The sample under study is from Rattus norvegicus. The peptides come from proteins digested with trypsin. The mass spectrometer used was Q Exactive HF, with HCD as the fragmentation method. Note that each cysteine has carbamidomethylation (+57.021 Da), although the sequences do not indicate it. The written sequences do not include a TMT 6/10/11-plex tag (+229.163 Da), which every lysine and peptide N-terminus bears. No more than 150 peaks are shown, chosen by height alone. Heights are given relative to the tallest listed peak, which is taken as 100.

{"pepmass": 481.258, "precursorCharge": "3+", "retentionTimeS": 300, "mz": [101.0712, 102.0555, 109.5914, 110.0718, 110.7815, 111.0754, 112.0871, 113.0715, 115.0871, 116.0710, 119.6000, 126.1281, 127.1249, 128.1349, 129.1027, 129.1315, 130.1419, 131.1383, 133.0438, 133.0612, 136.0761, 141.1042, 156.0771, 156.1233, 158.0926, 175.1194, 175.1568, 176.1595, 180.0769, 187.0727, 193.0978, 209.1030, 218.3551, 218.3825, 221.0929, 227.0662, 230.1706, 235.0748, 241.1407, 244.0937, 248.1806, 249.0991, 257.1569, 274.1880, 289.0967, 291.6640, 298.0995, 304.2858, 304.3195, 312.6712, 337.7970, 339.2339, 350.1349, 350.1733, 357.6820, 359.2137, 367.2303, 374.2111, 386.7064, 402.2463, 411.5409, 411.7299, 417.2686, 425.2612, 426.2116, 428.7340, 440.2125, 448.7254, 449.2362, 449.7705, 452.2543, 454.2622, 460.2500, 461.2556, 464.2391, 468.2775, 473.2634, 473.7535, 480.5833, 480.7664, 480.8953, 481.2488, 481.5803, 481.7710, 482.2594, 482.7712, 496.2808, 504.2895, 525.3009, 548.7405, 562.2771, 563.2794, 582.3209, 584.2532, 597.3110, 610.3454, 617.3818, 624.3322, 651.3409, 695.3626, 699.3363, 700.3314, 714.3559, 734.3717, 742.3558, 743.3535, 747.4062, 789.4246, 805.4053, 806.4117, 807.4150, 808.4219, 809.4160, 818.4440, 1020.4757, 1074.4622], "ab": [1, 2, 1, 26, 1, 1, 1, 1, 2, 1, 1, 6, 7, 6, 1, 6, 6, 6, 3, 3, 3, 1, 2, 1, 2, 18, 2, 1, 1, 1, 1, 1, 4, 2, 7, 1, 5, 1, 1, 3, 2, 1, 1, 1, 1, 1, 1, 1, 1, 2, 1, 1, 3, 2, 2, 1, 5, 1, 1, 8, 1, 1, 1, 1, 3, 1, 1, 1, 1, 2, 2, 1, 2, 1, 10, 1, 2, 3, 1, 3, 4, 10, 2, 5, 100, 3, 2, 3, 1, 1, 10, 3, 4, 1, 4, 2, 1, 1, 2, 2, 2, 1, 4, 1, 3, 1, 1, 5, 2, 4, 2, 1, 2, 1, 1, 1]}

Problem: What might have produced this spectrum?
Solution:
1. EHQAHNAHLR, 99%

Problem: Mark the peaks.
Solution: 175.1194 -> y(1) | 425.2612 -> y(3) | 610.3454 -> y(5) | 747.4062 -> y(6) | 374.2111 -> y(6)++ | 818.4440 -> y(7) | 473.7535 -> y(8)++ | 359.2137 -> b(1) | 496.2808 -> b(2) | 624.3322 -> b(3) | 312.6712 -> b(3)++ | 695.3626 -> b(4) | 158.0926 -> y(1)-NH3 | 468.2775 -> a(2) | 101.0712 -> immonium Q | 102.0555 -> immonium E | 110.0718 -> immonium H | 112.0871 -> immonium R-NH3 | 230.1706 -> cleaved tag | 126.1281 -> tag reporter | 127.1249 -> tag reporter | 128.1349 -> tag reporter | 129.1315 -> tag reporter | 130.1419 -> tag reporter | 131.1383 -> tag reporter | 111.0754 -> immonium H M+1

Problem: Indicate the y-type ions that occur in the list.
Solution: y1, y3, y5, y6, y7 and y8.

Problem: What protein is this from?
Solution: Leucine zipper putative tumor suppressor 2 (Lzts2, Q3LUD4), residues 112 to 121.

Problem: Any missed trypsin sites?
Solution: Missed sites: 0.

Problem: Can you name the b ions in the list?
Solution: b1, b2, b3 and b4.